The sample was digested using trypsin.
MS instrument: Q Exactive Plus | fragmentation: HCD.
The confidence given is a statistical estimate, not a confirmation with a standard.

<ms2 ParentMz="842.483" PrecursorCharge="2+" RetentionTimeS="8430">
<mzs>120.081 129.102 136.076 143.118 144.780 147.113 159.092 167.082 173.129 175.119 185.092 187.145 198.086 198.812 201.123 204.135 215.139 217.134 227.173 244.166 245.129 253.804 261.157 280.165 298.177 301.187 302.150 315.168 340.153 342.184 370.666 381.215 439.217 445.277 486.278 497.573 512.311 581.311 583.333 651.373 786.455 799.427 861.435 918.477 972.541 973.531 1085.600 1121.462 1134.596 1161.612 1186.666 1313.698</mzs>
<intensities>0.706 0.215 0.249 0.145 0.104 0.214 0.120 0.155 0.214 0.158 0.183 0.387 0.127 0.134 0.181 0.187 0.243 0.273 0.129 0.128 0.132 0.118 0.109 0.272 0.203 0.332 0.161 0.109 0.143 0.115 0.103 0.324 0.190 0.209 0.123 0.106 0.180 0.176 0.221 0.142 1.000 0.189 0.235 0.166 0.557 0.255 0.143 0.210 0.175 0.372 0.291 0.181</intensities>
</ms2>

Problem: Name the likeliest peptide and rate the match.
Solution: LSPSLTLWPMLLQGK (prob. 0.99)

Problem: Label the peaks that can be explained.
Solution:
* 786.455 = y(7)+
* 972.541 = y(8)+
* 1186.666 = y(10)+
* 280.165 = b(3)-H2O+
* 129.102 = y(1)-H2O+
* 147.113 = y(1)+
* 173.129 = a(2)+
* 445.277 = y(4)+
* 298.177 = b(3)+
* 204.135 = y(2)+
* 201.123 = b(2)+
* 512.311 = internal PSLTL
* 486.278 = internal MLLQ
* 159.092 = W immonium
* 342.184 = internal PML
* 315.168 = y(3)-NH3+

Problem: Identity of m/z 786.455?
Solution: m/z 786.455 represents y(7)+, namely the last 7 residues (PMLLQGK), charge 1+.

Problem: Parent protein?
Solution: Putative ATP-dependent RNA helicase TDRD12 (Tdrd12, Q9CWU0), residues 237 to 251.